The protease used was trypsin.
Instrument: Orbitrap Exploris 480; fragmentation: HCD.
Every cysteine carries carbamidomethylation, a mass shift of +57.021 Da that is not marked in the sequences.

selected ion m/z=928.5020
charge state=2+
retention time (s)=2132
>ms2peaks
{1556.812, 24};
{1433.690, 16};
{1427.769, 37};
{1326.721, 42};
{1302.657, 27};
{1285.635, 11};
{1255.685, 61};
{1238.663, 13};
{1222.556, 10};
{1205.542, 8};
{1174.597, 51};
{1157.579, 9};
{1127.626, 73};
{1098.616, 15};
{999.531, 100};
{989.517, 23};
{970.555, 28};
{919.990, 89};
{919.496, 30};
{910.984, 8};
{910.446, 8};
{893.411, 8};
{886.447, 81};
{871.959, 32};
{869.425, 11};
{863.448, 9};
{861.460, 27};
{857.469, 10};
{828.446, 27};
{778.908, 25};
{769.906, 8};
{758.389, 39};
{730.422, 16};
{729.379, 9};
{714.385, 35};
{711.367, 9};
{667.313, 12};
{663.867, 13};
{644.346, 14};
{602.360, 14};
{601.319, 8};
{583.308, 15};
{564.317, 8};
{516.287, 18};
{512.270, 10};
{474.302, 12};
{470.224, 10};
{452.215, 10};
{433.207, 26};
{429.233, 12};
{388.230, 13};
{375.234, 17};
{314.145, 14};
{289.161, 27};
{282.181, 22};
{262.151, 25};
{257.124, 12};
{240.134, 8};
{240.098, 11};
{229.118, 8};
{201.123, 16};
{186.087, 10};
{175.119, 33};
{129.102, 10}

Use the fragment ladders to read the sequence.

From precursor m/z 928.5020 and charge 2+, the neutral mass comes to 1854.989 Da.

y ladder, starting at 19.018 for water plus a proton, read from the C-terminus:
y1 175.119: +156.101 = R
y2 289.161: +114.042 = N
y3 388.230: +99.069 = V
y4 516.287: +128.057 = Q
y5 644.346: +128.059 = Q
y6 758.389: +114.043 = N
y7 886.447: +128.058 = Q
y8 999.531: +113.084 = L/I
y9 1127.626: +128.095 = K
y10 1255.685: +128.059 = Q
y11 1326.721: +71.036 = A
y12 1427.769: +101.048 = T
y13 1556.812: +129.043 = E
Difference between MH+ and the last y ion: 299.18 = a gap of unknown composition

With a proton (1.007) as the starting point, the b ladder from the N-terminus reads:
b2 201.123: +200.116 = a gap (could be L/I + S, or T + V, in either order)
b4 429.233: +228.110 = a gap (could be D + L/I, or E + V, or M + P, in either order)
b6 601.319: +172.086 = a gap (could be A + T, in either order)
b7 729.379: +128.060 = Q
b8 857.469: +128.090 = K
b9 970.555: +113.086 = L/I
b10 1098.616: +128.061 = Q

Given the precursor mass, the b ion at 201.123 and the y ion at 1556.812 break bonds that are 99.07 apart: V

Partial sequence: [200.116]VETAQKLQNQQVNR. Mass does not tell L from I, so L stands for either.

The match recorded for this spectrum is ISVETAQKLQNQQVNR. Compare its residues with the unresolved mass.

200.116: IS, 200.116 by calculation
Total: 1854.991 Da calculated, 1854.989 Da from the precursor.

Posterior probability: 99%
Peak labels:
  175.119 y_1
  289.161 y_2
  388.230 y_3
  516.287 y_4
  644.346 y_5
  758.389 y_6
  886.447 y_7
  999.531 y_8
  1127.626 y_9
  564.317 y_9^2
  1255.685 y_10
  1326.721 y_11
  663.867 y_11^2
  1427.769 y_12
  714.385 y_12^2
  1556.812 y_13
  778.908 y_13^2
  828.446 y_14^2
  871.959 y_15^2
  201.123 b_2
  429.233 b_4
  601.319 b_6
  729.379 b_7
  857.469 b_8
  970.555 b_9
  1098.616 b_10
  869.425 y_7-NH3
  1238.663 y_10-NH3
  769.906 y_13-H2O^2
  863.448 y_15-NH3^2
  282.181 b_3-H2O
  512.270 b_5-H2O
  583.308 b_6-H2O
  711.367 b_7-H2O
  919.496 p-H2O^2
  919.990 p-NH3^2
  229.118 int. VE
  257.124 int. QQ